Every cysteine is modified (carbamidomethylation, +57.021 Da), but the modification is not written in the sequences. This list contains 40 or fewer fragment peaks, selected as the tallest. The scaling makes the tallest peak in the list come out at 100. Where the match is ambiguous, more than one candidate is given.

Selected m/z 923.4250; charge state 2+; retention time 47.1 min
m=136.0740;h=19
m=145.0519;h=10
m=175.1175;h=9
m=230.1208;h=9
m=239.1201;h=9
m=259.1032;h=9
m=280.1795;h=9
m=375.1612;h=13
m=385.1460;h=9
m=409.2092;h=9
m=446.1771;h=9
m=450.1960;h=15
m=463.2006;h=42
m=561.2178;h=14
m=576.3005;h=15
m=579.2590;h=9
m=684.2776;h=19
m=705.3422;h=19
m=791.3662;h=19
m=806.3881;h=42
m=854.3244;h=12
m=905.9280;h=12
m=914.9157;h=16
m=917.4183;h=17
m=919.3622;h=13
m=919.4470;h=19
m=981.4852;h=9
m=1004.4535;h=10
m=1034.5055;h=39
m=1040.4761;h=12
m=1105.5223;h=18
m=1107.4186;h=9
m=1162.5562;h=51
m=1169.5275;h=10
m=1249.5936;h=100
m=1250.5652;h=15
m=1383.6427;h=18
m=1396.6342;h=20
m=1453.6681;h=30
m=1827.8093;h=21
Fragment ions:
175.1175 y1
463.2006 y3
576.3005 y4
705.3422 y5
806.3881 y6
1034.5055 y8
1105.5223 y9
1162.5562 y10
1249.5936 y11
1396.6342 y12
1453.6681 y13
791.3662 y14^2+
450.1960 b4
1040.4761 b10
1383.6427 b13
446.1771 y3-17
375.1612 b3-18
579.2590 b5-18
914.9157 p-17^2+
136.0740 immonium Y
First choice: YTQGFSGADITEICQR - very high
Chemical formula: C78H120N22O28S
Theoretical neutral mass: 1844.8363 Da
Mass error: -0.5 ppm
Matched intensity: 68%
Bond coverage: 12 of 15
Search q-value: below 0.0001
Precursor neutral mass: 1844.835 Da
Residues whose order the peaks leave open: Y1-T2, D9-I10, C14-Q15

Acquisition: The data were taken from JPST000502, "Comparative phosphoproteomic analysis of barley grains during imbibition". Conditions of this sample: organism: Hordeum vulgare; strain: Golden Promise; material: embryo; extract: phosphopeptide enrichment (HAMMOC, titania). Protease for the digest: trypsin. The mass spectrometer was TripleTOF 5600.